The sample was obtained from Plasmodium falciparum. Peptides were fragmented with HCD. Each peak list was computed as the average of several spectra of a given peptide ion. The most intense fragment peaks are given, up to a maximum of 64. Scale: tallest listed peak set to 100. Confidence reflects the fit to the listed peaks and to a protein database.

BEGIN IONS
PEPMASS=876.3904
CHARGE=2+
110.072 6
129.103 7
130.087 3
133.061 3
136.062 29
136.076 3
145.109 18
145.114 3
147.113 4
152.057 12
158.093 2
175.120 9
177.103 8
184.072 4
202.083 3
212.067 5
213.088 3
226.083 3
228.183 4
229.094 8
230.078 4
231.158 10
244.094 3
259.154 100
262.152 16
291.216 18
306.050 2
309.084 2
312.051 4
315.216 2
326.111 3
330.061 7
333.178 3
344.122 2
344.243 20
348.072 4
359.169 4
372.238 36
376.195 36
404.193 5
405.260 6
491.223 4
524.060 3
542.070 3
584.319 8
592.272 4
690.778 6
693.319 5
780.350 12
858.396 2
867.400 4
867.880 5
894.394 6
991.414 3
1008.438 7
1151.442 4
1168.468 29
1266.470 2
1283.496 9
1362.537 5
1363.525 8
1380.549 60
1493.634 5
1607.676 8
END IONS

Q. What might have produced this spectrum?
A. [iTRAQ4plex]-NIPDC[Carbamidomethyl]NNSTTDNSR
Est. probability: 99%

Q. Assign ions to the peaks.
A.
mz,ion
259.154,b1
1380.549,y12
376.195,y3
372.238,b2
1168.468,y10
344.243,a2
145.109,intact tag
262.152,y2
780.350,y7
231.158,a1
175.120,y1
1283.496,y11
584.319,b4
1363.525,y12-NH3
229.094,NN internal
1008.438,y9
690.778,y12++
894.394,y8
1493.634,y13
1362.537,y12-H2O
867.880,precursor-NH3++
693.319,y6
491.223,y4
230.078,DN internal
592.272,y5
359.169,y3-NH3
184.072,NS-H2O internal
1151.442,y10-NH3
991.414,y9-NH3
202.083,NS internal
213.088,PD internal
858.396,b6
1266.470,y11-NH3
158.093,y1-NH3

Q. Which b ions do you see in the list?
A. b1, b2, b4 and b6.